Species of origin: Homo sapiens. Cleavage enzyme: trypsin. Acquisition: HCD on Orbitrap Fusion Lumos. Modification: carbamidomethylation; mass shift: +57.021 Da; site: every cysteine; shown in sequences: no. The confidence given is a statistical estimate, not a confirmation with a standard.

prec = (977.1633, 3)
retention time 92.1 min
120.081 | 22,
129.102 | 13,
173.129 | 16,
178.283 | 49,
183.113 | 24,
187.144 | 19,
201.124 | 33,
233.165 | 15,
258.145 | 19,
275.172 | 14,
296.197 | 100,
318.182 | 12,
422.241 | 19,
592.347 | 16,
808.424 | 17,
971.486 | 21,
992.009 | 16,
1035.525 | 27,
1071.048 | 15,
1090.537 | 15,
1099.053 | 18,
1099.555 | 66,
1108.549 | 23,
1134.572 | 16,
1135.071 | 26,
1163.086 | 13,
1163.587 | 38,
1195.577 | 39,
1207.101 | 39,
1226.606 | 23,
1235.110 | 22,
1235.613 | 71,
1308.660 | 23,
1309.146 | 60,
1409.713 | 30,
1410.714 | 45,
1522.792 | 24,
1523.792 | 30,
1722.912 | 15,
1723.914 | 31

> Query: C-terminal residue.
K, lysine.

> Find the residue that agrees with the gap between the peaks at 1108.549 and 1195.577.
The residue mass of serine (S) is 87.032, which matches the gap of 87.028.

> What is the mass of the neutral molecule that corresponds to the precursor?
Using (m/z − 1.00728) × 3, the mass is 2928.468 Da.

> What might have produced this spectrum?
VTIFGSGAGASCVSLLTLSHYSEGLFQK (confident)

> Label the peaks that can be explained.
120.081 → imm. F
129.102 → y1-H2O
173.129 → a2
183.113 → b2-H2O
201.124 → b2
258.145 → y2-NH3
275.172 → y2
296.197 → b3-H2O
318.182 → int. IFG
422.241 → y3
592.347 → y5
808.424 → y7
971.486 → y8
1090.537 → y9-H2O
1099.053 → y20²⁺
1108.549 → y9
1134.572 → y21²⁺
1135.071 → y21²⁺ iso1
1163.086 → y22²⁺
1195.577 → y10
1226.606 → y24-NH3²⁺
1235.110 → y24²⁺
1308.660 → y11
1409.713 → y12
1410.714 → y12 iso1
1522.792 → y13
1523.792 → y13 iso1
1722.912 → y15